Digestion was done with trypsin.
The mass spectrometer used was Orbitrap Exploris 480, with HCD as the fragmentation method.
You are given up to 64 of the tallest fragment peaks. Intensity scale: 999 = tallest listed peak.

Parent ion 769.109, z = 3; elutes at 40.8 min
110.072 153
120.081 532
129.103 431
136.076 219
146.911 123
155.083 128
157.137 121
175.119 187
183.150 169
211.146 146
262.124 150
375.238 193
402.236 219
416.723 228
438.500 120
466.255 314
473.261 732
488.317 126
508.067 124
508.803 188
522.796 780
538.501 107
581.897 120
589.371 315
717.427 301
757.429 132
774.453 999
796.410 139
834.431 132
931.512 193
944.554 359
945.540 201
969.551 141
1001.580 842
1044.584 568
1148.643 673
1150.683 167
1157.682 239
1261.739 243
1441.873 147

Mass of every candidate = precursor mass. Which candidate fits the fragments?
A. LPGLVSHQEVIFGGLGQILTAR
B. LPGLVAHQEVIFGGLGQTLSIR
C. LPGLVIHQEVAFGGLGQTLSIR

B, sequence LPGLVAHQEVIFGGLGQTLSIR.

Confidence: confident
Fragment matches: 774.45 -> y7, 1001.58 -> y10, 522.80 -> b10++, 473.26 -> b9++, 1148.64 -> y11, 1044.58 -> b10, 120.08 -> imm. F, 944.55 -> y9, 589.37 -> y5, 717.43 -> y6, 1261.74 -> y12, 1157.68 -> b11, 375.24 -> y3, 175.12 -> y1, 183.15 -> a2, 110.07 -> imm. H, 211.15 -> b2, 757.43 -> y7-NH3, 155.08 -> internal PG, 488.32 -> y4